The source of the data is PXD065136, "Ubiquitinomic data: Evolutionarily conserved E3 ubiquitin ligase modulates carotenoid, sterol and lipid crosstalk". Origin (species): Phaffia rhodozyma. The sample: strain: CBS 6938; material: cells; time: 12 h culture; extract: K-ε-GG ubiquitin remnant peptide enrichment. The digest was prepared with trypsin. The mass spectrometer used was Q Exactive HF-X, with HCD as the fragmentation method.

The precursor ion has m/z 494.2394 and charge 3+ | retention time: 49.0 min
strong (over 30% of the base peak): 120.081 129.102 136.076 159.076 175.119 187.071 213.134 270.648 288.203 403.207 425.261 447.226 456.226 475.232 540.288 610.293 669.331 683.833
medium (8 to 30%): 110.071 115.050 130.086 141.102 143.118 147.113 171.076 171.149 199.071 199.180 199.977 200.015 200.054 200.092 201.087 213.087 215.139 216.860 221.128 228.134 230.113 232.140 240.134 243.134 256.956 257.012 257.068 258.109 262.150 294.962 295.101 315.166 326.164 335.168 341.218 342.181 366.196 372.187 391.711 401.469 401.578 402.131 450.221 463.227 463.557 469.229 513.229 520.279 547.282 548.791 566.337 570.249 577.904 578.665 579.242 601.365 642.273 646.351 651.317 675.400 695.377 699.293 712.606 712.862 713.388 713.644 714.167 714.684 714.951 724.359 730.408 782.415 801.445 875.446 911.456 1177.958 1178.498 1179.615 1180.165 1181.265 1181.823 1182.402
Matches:
  [-17.0265]-QSEK[+114.0429]ELEDHLR (prob. 99%)
Precursor error: +0.7 ppm | Explained intensity: 29% | Cleavages seen: 8 of 10 | Source protein: Abc transporter (A0A0F7SPL0) | Protein's organism: Phaffia rhodozyma | Order not fixed by the main ion series: Q1-S2, E3-K4
Fragment annotation: 110.071 -> Imm-H; 171.076 -> a2; 175.119 -> y1; 199.071 -> b2; 213.134 -> y3++; 270.648 -> y4++; 288.203 -> y2; 326.164 -> y5-H2O++; 335.168 -> y5++; 391.711 -> y6++; 425.261 -> y3; 447.226 -> y7-H2O++; 540.288 -> y4; 570.249 -> b4; 651.317 -> y5-H2O; 669.331 -> y5; 699.293 -> b5; 782.415 -> y6; 911.456 -> y7